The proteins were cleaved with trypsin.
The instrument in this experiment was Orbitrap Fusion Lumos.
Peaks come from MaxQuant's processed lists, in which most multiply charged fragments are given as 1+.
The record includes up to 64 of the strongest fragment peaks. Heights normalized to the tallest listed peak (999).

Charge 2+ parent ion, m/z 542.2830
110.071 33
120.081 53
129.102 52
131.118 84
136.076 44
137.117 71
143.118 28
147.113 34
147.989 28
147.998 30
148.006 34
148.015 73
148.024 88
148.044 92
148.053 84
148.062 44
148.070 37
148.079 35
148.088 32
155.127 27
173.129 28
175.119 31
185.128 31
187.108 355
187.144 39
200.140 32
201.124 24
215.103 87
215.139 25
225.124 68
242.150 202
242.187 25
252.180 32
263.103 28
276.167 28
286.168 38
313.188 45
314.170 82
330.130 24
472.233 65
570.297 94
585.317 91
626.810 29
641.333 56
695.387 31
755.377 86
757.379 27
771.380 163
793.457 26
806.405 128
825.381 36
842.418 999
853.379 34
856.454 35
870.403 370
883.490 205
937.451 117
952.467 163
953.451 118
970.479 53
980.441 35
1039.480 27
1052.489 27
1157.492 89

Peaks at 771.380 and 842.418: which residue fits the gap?
Observed difference: 71.038. Matching residue: alanine (A). Residue mass: 71.037.

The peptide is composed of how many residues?
Length: 10 residues.

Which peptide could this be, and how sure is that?
IQAGEIGEMK[Label:13C(6)15N(2)], probability 0.99

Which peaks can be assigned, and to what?
842.418 y8, 242.150 b2, 771.380 y7, 952.467 y9-18, 953.451 y9-17, 585.317 y5, 137.117 y1-18, 225.124 b2-17, 472.233 y4, 970.479 y9, 313.188 b3, 286.168 y2, 155.127 y1

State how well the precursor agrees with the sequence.
m/z calculated: 542.2833. Resulting error: -0.6 ppm.